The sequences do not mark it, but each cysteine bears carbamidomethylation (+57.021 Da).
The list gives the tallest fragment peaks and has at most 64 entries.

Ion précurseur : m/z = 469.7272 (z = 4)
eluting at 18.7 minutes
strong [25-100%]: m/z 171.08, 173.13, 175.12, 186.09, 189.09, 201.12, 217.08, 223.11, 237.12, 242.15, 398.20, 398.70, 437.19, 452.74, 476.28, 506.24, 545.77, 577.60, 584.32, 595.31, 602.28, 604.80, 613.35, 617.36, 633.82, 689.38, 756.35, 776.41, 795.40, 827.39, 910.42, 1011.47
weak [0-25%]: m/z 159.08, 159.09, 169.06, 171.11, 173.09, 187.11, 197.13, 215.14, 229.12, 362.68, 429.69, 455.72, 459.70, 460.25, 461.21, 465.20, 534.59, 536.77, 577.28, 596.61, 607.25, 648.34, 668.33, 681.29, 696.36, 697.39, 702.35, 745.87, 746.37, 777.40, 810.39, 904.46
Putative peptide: AGQESHAAITDFDRTEK (prob. 0.99)
Mods: none | Elemental formula: C78H122N24O30 | Cleavages seen: 10 of 16 | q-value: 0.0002
Assigned peaks: 1011.47 is y8; 506.24 is y8++; 910.42 is y7; 398.20 is y6++; 795.40 is y6; 602.28 is y16+++; 633.82 is y11++; 681.29 is b7; 810.39 is y14++; 702.35 is y12++; 746.37 is y13++ iso1; 745.87 is y13++; 777.40 is y6-H2O; 455.72 is y7++; 648.34 is y5

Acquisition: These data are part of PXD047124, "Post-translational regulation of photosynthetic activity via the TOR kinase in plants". Source organism: Nicotiana benthamiana. The sample: material: leaf; treatment: biotin labelling; time: 2 h; extract: streptavidin enrichment of biotinylated proteins. Peptides were produced with trypsin as the protease. Acquired on Q Exactive with HCD.